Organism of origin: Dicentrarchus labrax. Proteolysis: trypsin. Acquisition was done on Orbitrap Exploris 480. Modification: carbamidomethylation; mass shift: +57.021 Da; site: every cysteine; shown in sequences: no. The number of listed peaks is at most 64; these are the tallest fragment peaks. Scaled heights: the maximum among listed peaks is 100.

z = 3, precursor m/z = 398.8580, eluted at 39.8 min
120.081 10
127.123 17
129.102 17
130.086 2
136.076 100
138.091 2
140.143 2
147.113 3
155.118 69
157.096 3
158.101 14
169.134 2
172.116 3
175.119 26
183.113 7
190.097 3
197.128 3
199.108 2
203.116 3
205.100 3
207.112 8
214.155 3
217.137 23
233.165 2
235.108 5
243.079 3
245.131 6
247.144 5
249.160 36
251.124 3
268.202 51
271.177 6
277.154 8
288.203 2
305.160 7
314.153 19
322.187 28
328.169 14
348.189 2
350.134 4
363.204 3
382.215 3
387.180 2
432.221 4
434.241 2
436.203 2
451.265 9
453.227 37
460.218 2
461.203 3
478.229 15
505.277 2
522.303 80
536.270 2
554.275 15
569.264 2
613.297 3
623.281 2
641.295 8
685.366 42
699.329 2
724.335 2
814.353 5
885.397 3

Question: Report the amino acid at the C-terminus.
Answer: Arginine, symbol R.

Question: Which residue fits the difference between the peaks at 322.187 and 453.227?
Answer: The difference is 131.040, which corresponds to methionine (M), residue mass 131.040.

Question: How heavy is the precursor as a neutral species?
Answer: 1193.552 Da. Working: subtract the proton mass 1.00728 from the m/z, then multiply by 3.

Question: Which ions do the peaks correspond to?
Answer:
* 136.076 = Imm-Y
* 453.227 = y3
* 322.187 = y2
* 175.119 = y1
* 478.229 = b4
* 554.275 = y4
* 120.081 = Imm-F
* 641.295 = b5
* 305.160 = y2-NH3
* 814.353 = y6-H2O
* 350.134 = int YAD
* 363.204 = b3
* 885.397 = y7-H2O
* 613.297 = a5
* 461.203 = b4-NH3
* 699.329 = y5-H2O
* 460.218 = b4-H2O
* 536.270 = y4-H2O
* 436.203 = y3-NH3
* 724.335 = b6-H2O
* 623.281 = b5-H2O

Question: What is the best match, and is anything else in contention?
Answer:
#1 KYADYTMFR, secure

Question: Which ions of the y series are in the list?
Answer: y1, y2, y3 and y4.

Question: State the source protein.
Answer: Fibrinogen gamma chain (A0A8C4IIX8), residues 278 to 286; it is shared, with other genes numbering 1.

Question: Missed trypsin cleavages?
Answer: Yes; the enzyme missed 1, after K1.